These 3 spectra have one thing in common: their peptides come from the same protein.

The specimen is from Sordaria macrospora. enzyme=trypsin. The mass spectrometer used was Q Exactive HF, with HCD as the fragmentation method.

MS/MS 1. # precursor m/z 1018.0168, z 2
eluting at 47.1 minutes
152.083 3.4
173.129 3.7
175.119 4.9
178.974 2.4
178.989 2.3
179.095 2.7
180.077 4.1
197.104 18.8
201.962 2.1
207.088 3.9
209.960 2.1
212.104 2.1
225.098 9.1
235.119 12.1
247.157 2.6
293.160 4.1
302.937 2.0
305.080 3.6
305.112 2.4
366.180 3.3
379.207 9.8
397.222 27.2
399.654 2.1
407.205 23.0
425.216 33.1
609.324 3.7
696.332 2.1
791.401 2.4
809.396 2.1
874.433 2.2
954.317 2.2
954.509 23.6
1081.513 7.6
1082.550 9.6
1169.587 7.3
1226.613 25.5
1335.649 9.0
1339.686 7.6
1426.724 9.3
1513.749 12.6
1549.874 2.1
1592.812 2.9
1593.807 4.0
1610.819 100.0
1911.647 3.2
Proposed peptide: SLSHPSSLGSQPTFSSLFR
Certainty: firm
Identified fragments: 173.129 a2, 175.119 y1, 197.104 int(SH-CO), 207.088 int(SH-H2O), 225.098 int(SH), 235.119 int(HP), 397.222 a4, 407.205 b4-H2O, 425.216 b4, 609.324 y5, 696.332 b7, 791.401 b8-H2O, 874.433 y16^2, 954.509 y8, 1081.513 b11, 1082.550 y9, 1169.587 y10, 1226.613 y11, 1339.686 y12, 1426.724 b14, 1513.749 b15, 1592.812 y15-H2O, 1593.807 y15-NH3, 1610.819 y15

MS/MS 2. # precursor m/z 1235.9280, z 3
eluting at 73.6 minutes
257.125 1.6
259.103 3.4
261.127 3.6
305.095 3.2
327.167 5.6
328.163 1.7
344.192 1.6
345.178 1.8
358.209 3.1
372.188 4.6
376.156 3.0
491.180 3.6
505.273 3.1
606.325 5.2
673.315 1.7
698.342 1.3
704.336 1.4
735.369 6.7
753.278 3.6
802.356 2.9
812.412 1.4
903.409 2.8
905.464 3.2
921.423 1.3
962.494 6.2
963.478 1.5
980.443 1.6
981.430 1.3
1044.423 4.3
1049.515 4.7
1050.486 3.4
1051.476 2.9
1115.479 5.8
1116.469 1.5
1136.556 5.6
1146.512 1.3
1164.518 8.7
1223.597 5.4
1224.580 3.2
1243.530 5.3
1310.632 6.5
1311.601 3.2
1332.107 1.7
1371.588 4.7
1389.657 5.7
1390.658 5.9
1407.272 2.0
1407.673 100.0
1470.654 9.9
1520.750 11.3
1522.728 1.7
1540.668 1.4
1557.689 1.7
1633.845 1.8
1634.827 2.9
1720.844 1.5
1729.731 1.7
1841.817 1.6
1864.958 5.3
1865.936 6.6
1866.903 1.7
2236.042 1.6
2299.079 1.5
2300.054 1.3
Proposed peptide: M(ox)LDDFDKYAQQVSGNIGSSLIPSSSSGGIETFNPK
Certainty: firm
Identified fragments: 257.125 int(QQ), 259.103 int(SGN), 261.127 b2, 328.163 int(AQQ), 345.178 int(IGSS), 358.209 y3, 372.188 int(QVSG), 376.156 b3, 491.180 b4, 505.273 y4, 606.325 y5, 704.336 y14^2, 735.369 y6, 753.278 b6, 905.464 y8, 921.423 b16^2, 962.494 y9, 1044.423 b8, 1049.515 y10, 1051.476 b9-CH4SO, 1115.479 b9, 1136.556 y11, 1223.597 y12, 1243.530 b10, 1310.632 y13, 1371.588 b11, 1389.657 y14-H2O, 1390.658 y14-NH3, 1407.673 y14, 1470.654 b12, 1520.750 y15, 1540.668 b13-NH3, 1557.689 b13, 1633.845 y16, 1720.844 y17, 1841.817 b16, 1864.958 y19, 2299.079 b21

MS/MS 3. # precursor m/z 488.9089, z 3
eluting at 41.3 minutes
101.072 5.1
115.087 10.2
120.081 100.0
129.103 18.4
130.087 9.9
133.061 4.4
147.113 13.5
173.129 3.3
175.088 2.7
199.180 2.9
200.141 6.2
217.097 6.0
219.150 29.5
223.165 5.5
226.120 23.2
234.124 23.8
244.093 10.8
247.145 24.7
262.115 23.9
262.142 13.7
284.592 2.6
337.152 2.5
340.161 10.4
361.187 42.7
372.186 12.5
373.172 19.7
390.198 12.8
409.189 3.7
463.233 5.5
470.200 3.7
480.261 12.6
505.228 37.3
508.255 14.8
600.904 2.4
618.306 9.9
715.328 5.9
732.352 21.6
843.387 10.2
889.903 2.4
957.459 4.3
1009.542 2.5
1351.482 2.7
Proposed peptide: VFNFPQNIDQDK
Certainty: firm
Identified fragments: 101.072 imm. Q, 120.081 imm. F, 129.103 y1-H2O, 130.087 y1-NH3, 147.113 y1, 219.150 a2, 226.120 int(PQ), 244.093 int(DQ), 247.145 b2, 262.142 y2, 340.161 int(PQN), 361.187 b3, 372.186 y3-H2O, 373.172 y3-NH3, 390.198 y3, 409.189 int(FNF), 480.261 a4, 505.228 y4, 508.255 b4, 618.306 y5, 715.328 y6-NH3, 732.352 y6, 843.387 y7-NH3, 957.459 y8

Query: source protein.
SHSP domain-containing protein (SMACR_09240, A0A8S8ZPG0).

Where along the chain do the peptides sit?
SLSHPSSLGSQPTFSSLFR (8-26), MLDDFDKYAQQVSGNIGSSLIPSSSSGGIETFNPK (27-61), VFNFPQNIDQDK (168-179).

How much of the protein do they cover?
That is 66 of 208 residues, so 32%.